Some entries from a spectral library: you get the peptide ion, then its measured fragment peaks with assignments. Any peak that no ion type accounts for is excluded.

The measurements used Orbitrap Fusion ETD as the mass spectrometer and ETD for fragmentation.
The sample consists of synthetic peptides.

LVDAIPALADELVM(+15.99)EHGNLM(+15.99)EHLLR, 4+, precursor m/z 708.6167
522.3256	9	z4+
697.4229	17	c7+
748.3469	26	z12++
810.5009	13	c8+
830.0893	10	z22+++
830.4239	27	z22+++ isotope
854.4200	47	z14++
901.4555	29	z24+++
904.4738	11	c17++
911.4882	31	z7+
961.4874	41	c18++
976.4619	16	z16++
1011.9718	10	z17++
1018.0280	26	c19++
1068.5232	15	z18++
1091.5569	13	c20++
1104.0458	11	z19++
1125.6047	14	c11+
1152.5807	59	z20++
1156.0762	11	c21++
1220.6152	27	z10+H+
1224.6036	29	c22++
1244.6339	100	z22++
1281.1404	24	c23++
1351.6815	11	z24++
1708.8488	10	z14+H+
Confidence in the match: confident, 99%